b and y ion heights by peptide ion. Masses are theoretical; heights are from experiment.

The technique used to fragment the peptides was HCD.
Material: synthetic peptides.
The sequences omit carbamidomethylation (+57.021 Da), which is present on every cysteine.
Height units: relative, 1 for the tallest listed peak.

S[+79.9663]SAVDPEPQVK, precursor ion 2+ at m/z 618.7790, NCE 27
147.113	0.060 [y1]
246.181	0.020 [y2]
255.038	0.060 [b2]
326.075	0.410 [b3]
349.198	0.070 [y6^2+]
406.711	0.030 [y7^2+]
425.143	0.050 [b4]
456.245	0.020 [y8^2+]
471.293	0.300 [y4]
540.170	0.020 [b5]
600.335	0.030 [y5]
697.388	1.000 [y6]
812.415	0.740 [y7]
911.483	0.570 [y8]
982.520	0.040 [y9]
1069.552	0.010 [y10]

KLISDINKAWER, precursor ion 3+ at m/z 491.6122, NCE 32
175.119	0.255 [y1]
242.186	0.061 [b2]
281.143	0.010 [y4^2+]
304.162	0.112 [y2]
345.190	0.082 [y5^2+]
355.270	0.061 [b3]
402.212	0.102 [y6^2+]
442.302	0.031 [b4]
458.754	0.133 [y7^2+]
490.241	0.612 [y3]
492.298	0.051 [b9^2+]
516.267	0.102 [y8^2+]
557.329	0.214 [b5]
559.783	0.551 [y9^2+]
561.278	1.000 [y4]
616.325	0.531 [y10^2+]
670.413	0.092 [b6]
672.867	0.276 [y11^2+]
689.373	0.306 [y5]
784.456	0.051 [b7]
803.416	0.398 [y6]
916.500	0.102 [y7]
1031.527	0.082 [y8]
1118.559	0.296 [y9]

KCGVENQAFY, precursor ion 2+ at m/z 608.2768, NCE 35
182.081	1.000 [y1]
287.636	0.100 [b5^2+]
289.133	0.160 [b2]
329.150	0.950 [y2]
344.658	0.520 [b6^2+]
346.154	0.040 [b3]
408.687	0.450 [b7^2+]
444.206	0.180 [b8^2+]
445.223	0.440 [b4]
528.245	0.070 [y4]
574.265	0.540 [b5]
688.308	0.350 [b6]
771.331	0.040 [y6]
816.367	0.530 [b7]
887.404	0.980 [b8]
1034.472	0.160 [b9]

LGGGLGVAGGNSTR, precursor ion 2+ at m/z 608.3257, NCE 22
171.113	0.020 [b2]
175.119	0.020 [y1]
228.134	0.020 [b3]
276.167	0.020 [y2]
285.156	0.200 [b4]
363.199	0.030 [y3]
398.240	0.290 [b5]
455.261	0.100 [b6]
466.251	0.030 [y10^2+]
477.242	0.020 [y4]
494.762	0.030 [y11^2+]
523.273	0.130 [y12^2+]
534.263	0.090 [y5]
551.784	0.100 [y13^2+]
554.330	0.320 [b7]
591.284	0.560 [y6]
625.367	0.190 [b8]
662.322	1.000 [y7]
682.388	0.030 [b9]
761.390	0.170 [y8]
818.411	0.690 [y9]
853.453	0.010 [b11]
931.496	0.060 [y10]
988.517	0.020 [y11]
1045.538	0.020 [y12]
1102.560	0.020 [y13]

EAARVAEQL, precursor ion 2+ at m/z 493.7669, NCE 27
132.102	0.894 [y1]
201.087	0.267 [b2]
260.160	0.293 [y2]
272.124	0.040 [b3]
364.190	0.053 [b7^2+]
389.203	0.053 [y3]
428.225	0.307 [b4]
527.294	0.133 [b5]
598.331	0.360 [b6]
715.410	0.133 [y6]
727.373	1.000 [b7]
786.447	0.187 [y7]
855.432	0.693 [b8]

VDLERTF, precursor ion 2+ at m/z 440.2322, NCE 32
166.086	0.100 [y1]
215.103	0.190 [b2]
267.134	0.030 [y2]
423.235	0.160 [y3]
552.278	0.310 [y4]
665.362	0.830 [y5]
714.378	0.010 [b6]
780.389	1.000 [y6]